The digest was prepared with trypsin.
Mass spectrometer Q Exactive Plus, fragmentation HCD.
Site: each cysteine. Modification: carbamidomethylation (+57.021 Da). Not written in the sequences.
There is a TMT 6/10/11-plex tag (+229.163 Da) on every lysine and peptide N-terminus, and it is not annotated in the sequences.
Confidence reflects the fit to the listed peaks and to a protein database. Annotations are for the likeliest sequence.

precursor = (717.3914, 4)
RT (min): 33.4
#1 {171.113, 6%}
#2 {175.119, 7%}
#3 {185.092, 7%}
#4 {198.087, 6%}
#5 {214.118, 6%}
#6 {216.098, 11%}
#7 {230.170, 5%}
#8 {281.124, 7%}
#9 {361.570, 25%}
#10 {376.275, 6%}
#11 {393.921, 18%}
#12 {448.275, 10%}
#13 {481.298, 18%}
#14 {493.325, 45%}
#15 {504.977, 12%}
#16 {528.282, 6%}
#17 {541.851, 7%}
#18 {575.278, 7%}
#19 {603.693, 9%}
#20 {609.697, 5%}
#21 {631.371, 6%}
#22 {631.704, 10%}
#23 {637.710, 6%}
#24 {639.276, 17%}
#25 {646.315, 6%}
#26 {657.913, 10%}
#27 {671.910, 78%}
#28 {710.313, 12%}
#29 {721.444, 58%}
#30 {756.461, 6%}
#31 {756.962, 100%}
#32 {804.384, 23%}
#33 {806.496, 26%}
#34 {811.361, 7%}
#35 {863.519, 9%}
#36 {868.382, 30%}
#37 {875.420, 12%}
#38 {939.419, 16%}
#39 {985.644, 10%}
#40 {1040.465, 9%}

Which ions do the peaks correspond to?
* 175.119 = y1 +R
* 639.276 = y5
* 710.313 = y6 +A
* 811.361 = y7 +T
* 868.382 = y8 +G
* 939.419 = y9 +A
* 1040.465 = y10 +T
* 985.644 = b5
* 493.325 = b5++
* 541.851 = b6++ +P
* 671.910 = b8++ +PY
* 721.444 = b9++ +V
* 756.962 = b10++ +A
* 806.496 = b11++ +V
* 863.519 = b12++ +N
* 575.278 = y5-CH4SO
* 646.315 = y6-CH4SO
* 804.384 = y8-CH4SO
* 875.420 = y9-CH4SO
* 171.113 = int. VA
* 198.087 = int. NT-H2O
* 214.118 = int. VN
* 216.098 = int. NT
* 528.282 = int. PPYVA
* 230.170 = whole tag

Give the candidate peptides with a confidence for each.
1. STKPLPPYVAVNTTAGTASEM(ox)TR | 99%

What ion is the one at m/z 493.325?
Assignment for m/z 493.325: b5++, i.e. the first 5 residues (STKPL), charge 2+.

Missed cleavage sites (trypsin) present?
No.

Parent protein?
Iron-containing alcohol dehydrogenase (DQK91_21595, A0A6P1Z9T4), residues 130 to 152.

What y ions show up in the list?
y1, y5, y6, y7, y8, y9 and y10.